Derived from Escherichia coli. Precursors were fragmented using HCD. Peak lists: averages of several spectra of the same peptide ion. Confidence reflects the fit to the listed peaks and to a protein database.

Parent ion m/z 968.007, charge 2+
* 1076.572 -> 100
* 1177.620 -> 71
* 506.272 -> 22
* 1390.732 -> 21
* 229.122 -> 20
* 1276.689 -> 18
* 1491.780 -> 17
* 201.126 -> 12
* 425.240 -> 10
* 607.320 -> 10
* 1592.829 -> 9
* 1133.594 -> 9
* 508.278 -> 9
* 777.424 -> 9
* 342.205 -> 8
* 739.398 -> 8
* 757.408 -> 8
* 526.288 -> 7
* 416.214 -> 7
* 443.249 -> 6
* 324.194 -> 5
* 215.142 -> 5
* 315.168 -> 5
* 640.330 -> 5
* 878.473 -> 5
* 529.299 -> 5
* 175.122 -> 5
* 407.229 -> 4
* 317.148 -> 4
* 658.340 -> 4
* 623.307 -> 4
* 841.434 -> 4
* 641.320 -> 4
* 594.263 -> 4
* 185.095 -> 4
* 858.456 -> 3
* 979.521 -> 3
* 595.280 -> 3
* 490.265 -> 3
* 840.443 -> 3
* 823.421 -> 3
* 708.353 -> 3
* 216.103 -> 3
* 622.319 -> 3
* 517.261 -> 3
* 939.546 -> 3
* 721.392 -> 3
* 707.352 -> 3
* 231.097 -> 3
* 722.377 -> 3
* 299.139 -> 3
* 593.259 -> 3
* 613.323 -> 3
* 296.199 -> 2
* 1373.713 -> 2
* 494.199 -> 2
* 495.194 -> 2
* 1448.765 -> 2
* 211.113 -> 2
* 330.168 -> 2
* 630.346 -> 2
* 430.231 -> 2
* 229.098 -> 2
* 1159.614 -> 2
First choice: EVLTTN[Deamidated]VTPTTGLTPYAR 99%
Modified residues: deamidation on N6; Theoretical neutral mass: 1933.9997 Da; Explained intensity: 62%; Protein: Apolipoprotein N-acyltransferase (lnt, P23930); Protein positions: 468-485; Organism: Escherichia coli; Order not fixed by the main ion series: E1-V2, T5-N6, G12-L13, P15-R18
Ion assignments: a2 = 201.126, int(LT) = 215.142, b2 = 229.122, b3-H2O = 324.194, b3 = 342.205, b4-H2O = 425.240, b4 = 443.249, y9++ = 490.265, y4 = 506.272, b5-H2O = 526.288, y5 = 607.320, b6-H2O = 641.320, y7 = 777.424, b8-H2O = 841.434, y8 = 878.473, y9 = 979.521, y10 = 1076.572, y11-H2O = 1159.614, y11 = 1177.620, y12 = 1276.689, y13-H2O = 1373.713